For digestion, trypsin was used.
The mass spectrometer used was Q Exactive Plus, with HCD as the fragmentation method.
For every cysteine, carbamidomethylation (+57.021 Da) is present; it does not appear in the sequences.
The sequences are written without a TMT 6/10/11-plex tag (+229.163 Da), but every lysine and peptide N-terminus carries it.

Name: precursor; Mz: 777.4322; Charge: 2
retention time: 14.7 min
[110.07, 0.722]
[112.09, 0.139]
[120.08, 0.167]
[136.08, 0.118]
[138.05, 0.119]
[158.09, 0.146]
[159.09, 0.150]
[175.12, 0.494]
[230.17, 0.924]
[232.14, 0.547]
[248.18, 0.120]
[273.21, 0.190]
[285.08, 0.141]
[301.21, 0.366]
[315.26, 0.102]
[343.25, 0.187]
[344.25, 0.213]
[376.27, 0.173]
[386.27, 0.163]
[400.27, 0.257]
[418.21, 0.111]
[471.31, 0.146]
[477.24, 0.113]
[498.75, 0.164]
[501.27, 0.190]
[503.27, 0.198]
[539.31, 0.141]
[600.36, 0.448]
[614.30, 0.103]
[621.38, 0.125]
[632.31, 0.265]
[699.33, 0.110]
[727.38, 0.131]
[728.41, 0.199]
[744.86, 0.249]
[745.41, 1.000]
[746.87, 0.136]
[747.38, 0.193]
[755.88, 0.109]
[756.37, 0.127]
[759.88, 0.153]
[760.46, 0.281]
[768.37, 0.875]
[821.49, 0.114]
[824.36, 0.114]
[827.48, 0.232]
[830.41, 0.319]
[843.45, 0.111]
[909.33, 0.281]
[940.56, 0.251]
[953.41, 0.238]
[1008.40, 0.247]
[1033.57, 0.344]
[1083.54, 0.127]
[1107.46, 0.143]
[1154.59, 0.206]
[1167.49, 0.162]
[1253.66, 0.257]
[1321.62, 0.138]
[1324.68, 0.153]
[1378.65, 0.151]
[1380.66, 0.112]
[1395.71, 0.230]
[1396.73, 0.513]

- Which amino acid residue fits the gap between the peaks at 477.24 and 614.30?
  The gap is 137.06, which matches histidine (H), residue mass 137.06.

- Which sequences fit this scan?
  {"AVAEQVLHSQSR": "99%"}

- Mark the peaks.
  110.07 (imm H), 112.09 (imm R-NH3), 158.09 (y1-NH3), 175.12 (y1), 230.17 (intact tag), 273.21 (a1), 301.21 (b1), 400.27 (b2), 471.31 (b3), 477.24 (y4), 539.31 (b8 2+), 600.36 (b4), 614.30 (y5), 727.38 (y6), 728.41 (b5), 827.48 (b6), 940.56 (b7), 1083.54 (y9), 1154.59 (y10), 1253.66 (y11)

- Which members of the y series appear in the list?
  y1, y4, y5, y6, y9, y10 and y11.